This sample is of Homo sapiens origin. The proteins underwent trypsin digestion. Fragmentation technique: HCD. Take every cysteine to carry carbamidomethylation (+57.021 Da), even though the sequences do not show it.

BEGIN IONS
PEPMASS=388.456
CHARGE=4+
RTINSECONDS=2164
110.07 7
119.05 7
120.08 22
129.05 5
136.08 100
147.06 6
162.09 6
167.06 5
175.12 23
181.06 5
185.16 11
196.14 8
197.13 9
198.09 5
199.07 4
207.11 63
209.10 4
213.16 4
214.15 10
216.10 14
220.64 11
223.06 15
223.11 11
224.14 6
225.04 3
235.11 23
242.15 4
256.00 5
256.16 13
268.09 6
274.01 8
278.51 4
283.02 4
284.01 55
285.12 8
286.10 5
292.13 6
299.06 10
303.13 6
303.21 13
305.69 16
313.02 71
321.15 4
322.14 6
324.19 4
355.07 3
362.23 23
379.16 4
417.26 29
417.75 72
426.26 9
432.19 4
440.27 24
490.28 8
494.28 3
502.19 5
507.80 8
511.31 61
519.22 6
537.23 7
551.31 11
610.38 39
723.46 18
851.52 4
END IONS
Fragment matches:
m/z 175.12: y_1
m/z 303.21: y_2
m/z 440.27: y_3
m/z 220.64: y_3++
m/z 511.31: y_4
m/z 256.16: y_4++
m/z 610.38: y_5
m/z 305.69: y_5++
m/z 723.46: y_6
m/z 362.23: y_6++
m/z 851.52: y_7
m/z 426.26: y_7++
m/z 507.80: y_8++
m/z 551.31: y_9++
m/z 235.11: b_2
m/z 322.14: b_3
m/z 537.23: b_5
m/z 494.28: y_4-NH3
m/z 417.75: y_7-NH3++
m/z 432.19: b_4-H2O
m/z 519.22: b_5-H2O
m/z 207.11: a_2
m/z 185.16: int. LV-CO
m/z 198.09: int. SQ-H2O
m/z 209.10: int. AH
m/z 213.16: int. LV
m/z 214.15: int. QL-CO
m/z 216.10: int. SQ
m/z 242.15: int. QL
m/z 285.12: int. SQS-H2O
m/z 292.13: int. YQ
m/z 303.13: int. SQS
m/z 379.16: int. QSY
m/z 110.07: imm H
m/z 120.08: imm F
m/z 136.08: imm Y
Putative peptide: SFSQSYQLVAHKR
Match confidence: 0.99
Modifications: none | Molecular formula: C69H107N21O20 | Backbone bonds with an ion: 11 of 12 | Protein: Zinc finger protein 544 (ZNF544, Q6NX49) | Residues: 584-596